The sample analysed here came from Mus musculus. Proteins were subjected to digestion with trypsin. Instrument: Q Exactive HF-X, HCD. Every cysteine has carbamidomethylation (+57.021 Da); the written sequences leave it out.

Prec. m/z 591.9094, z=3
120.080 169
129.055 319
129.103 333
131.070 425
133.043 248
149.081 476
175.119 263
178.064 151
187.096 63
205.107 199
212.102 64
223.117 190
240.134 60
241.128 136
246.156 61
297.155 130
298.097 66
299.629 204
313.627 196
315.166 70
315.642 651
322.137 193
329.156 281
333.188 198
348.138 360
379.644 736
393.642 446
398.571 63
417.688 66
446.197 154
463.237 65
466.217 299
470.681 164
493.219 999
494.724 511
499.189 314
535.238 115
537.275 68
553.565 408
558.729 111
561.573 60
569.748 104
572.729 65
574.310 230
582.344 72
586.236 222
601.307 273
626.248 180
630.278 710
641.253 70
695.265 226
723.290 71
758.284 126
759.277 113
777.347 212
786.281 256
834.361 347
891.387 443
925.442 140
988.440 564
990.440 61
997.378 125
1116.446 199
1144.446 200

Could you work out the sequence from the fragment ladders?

Precursor neutral mass is 1772.706 Da (m/z 591.9094, charge state 3+).

The y series goes from the C-terminus, and its starting value is water plus a proton (19.018):
y1 175.119: +156.101 = R
y2 246.156: +71.037 = A
y3 333.188: +87.032 = S
y4 493.219: +160.031 = C(+57.02)
y5 630.278: +137.059 = H
y6 777.347: +147.069 = F
y7 834.361: +57.014 = G
y8 891.387: +57.026 = G
y9 988.440: +97.053 = P
Beyond the last y ion, up to the whole peptide (MH+): 785.27 = an unresolved gap

b fragments, read from the N-terminus, starting with one proton (1.007):
b(n) 329.156: +328.149 = an unresolved gap
b(n) 466.217: +137.061 = H
b(n) 626.248: +160.031 = C(+57.02)
b(n) 786.281: +160.033 = C(+57.02)
b(n) 997.378: +211.097 = tentatively N + P, order unknown
b(n) 1144.446: +147.068 = F

The steps fix [328.149 Da]HCCPGGFHCSAR, where a mass stands for residues that they leave open.

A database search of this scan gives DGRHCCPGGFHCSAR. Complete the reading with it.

328.149 = DGR (calculated 328.150)
Whole peptide: calculated 1772.704 Da, measured 1772.706.

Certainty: secure
Fragment matches:
- immonium F, 120.08
- immonium C(cam), 133.04
- y_1, 175.12
- int. PGG, 212.10
- y_2, 246.16
- int. HC, 298.10
- b_5²⁺, 313.63
- y_5²⁺, 315.64
- b_3, 329.16
- y_3, 333.19
- b_6²⁺, 393.64
- y_7²⁺, 417.69
- y_8²⁺, 446.20
- b_4, 466.22
- b_8²⁺, 470.68
- y_4, 493.22
- y_9²⁺, 494.72
- b_9²⁺, 499.19
- y_14³⁺, 553.57
- b_10²⁺, 572.73
- precursor-NH3³⁺, 586.24
- b_5, 626.25
- y_5, 630.28
- b_11²⁺, 641.25
- y_12²⁺, 723.29
- a_6, 758.28
- y_6, 777.35
- b_6, 786.28
- y_7, 834.36
- y_8, 891.39
- y_9, 988.44
- b_9, 997.38
- a_10, 1116.45
- b_10, 1144.45